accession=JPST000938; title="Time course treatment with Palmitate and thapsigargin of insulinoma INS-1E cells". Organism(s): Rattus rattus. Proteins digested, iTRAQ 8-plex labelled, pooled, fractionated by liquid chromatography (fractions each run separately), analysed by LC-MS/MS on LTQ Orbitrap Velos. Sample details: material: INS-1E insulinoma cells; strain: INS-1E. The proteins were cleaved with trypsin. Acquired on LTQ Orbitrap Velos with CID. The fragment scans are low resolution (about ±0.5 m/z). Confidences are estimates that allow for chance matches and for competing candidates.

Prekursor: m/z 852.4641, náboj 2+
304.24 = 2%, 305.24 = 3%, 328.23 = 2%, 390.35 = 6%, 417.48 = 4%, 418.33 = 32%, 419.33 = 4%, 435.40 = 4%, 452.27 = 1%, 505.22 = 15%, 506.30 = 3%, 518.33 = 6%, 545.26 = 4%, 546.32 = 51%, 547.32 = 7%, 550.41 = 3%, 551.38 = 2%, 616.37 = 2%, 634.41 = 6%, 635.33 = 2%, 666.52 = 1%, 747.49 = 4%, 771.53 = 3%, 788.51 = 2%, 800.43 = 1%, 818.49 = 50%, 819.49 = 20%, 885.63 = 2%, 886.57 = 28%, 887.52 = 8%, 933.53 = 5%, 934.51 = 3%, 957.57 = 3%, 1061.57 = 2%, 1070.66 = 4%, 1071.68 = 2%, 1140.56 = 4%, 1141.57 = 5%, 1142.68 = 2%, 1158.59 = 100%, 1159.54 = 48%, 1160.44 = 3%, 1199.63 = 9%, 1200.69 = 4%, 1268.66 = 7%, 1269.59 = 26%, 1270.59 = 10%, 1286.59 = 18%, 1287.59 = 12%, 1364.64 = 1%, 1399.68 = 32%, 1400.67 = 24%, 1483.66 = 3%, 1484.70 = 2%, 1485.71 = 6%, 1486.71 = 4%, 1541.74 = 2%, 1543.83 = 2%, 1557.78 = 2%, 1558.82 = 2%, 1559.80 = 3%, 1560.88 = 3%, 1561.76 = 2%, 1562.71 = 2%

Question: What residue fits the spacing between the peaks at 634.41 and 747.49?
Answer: The observed gap, 113.08, agrees with the residue mass of leucine or isoleucine (L/I), 113.08.

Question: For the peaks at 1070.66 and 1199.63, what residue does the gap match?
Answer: gap=128.97; residue=glutamate (E); residue mass=129.04

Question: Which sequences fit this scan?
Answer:
#1 [iTRAQ8plex]-LQPQDALETQTR: secure

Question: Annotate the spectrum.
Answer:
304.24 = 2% none, 305.24 = 3% none, 328.23 = 2% none, 390.35 = 6% a1, 417.48 = 4% none, 418.33 = 32% b1, 419.33 = 4% b1 iso1, 435.40 = 4% none, 452.27 = 1% none, 505.22 = 15% y4, 506.30 = 3% y4 iso1, 518.33 = 6% a2, 545.26 = 4% none, 546.32 = 51% b2, 547.32 = 7% b2 iso1, 550.41 = 3% none, 551.38 = 2% none, 616.37 = 2% none, 634.41 = 6% y5, 635.33 = 2% y5 iso1, 666.52 = 1% none, 747.49 = 4% y6, 771.53 = 3% b4, 788.51 = 2% none, 800.43 = 1% y7-H2O, 818.49 = 50% y7, 819.49 = 20% y7 iso1, 885.63 = 2% none, 886.57 = 28% b5, 887.52 = 8% b5 iso1, 933.53 = 5% y8, 934.51 = 3% y8 iso1, 957.57 = 3% b6, 1061.57 = 2% none, 1070.66 = 4% b7, 1071.68 = 2% b7 iso1, 1140.56 = 4% y10-H2O, 1141.57 = 5% y10-NH3, 1142.68 = 2% y10-NH3 iso1, 1158.59 = 100% y10, 1159.54 = 48% y10 iso1, 1160.44 = 3% none, 1199.63 = 9% b8, 1200.69 = 4% b8 iso1, 1268.66 = 7% y11-H2O, 1269.59 = 26% y11-NH3, 1270.59 = 10% y11-NH3 iso1, 1286.59 = 18% y11, 1287.59 = 12% y11 iso1, 1364.64 = 1% none, 1399.68 = 32% none, 1400.67 = 24% none, 1483.66 = 3% none, 1484.70 = 2% none, 1485.71 = 6% none, 1486.71 = 4% none, 1541.74 = 2% none, 1543.83 = 2% none, 1557.78 = 2% none, 1558.82 = 2% none, 1559.80 = 3% none, 1560.88 = 3% none, 1561.76 = 2% none, 1562.71 = 2% none

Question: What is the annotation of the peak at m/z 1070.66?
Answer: The annotation at m/z 1070.66 is b7, which stands for the first 7 residues (LQPQDAL), charge 1+.

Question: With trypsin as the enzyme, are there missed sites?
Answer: None.